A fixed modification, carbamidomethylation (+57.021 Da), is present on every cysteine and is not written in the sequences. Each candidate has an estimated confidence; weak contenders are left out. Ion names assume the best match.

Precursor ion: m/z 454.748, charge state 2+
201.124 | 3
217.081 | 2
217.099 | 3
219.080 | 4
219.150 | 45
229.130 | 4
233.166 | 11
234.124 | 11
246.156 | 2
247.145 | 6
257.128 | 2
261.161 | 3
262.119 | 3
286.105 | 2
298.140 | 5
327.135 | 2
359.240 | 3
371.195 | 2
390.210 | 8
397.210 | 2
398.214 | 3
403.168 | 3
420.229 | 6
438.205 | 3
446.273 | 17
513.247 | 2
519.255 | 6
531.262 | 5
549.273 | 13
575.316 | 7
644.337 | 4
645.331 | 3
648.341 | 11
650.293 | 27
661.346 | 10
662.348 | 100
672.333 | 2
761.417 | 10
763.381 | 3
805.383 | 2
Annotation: 246.156 (y2 +AR) | 359.240 (y3 +L) | 446.273 (y4 +S) | 575.316 (y5 +E) | 662.348 (y6 +S) | 761.417 (y7 +V) | 247.145 (b2 +FV) | 644.337 (y6-18) | 645.331 (b6-18) | 219.150 (a2) | 201.124 (SL internal) | 217.081 (SE internal)
Ranking:
- FVSESLAR [very high, 99%]
Mods: none
Calculated monoisotopic mass: 907.4763 Da
Explained intensity: 56%
Bond coverage: 6 of 7
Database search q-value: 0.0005
From protein: Hydroxyacyl-coenzyme A dehydrogenase, mitochondrial (LOC113516008, A0A6J1WUQ0)
Species: Galleria mellonella
Residues the ladder does not order: A7-R8

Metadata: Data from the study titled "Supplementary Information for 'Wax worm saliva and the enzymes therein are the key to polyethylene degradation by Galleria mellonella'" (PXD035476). The sample was sourced from Galleria mellonella. Recorded for this sample: material: saliva; time: larva; medium: beeswax. Protein digestion was performed with trypsin. Mass spectrometer used: Q Exactive HF.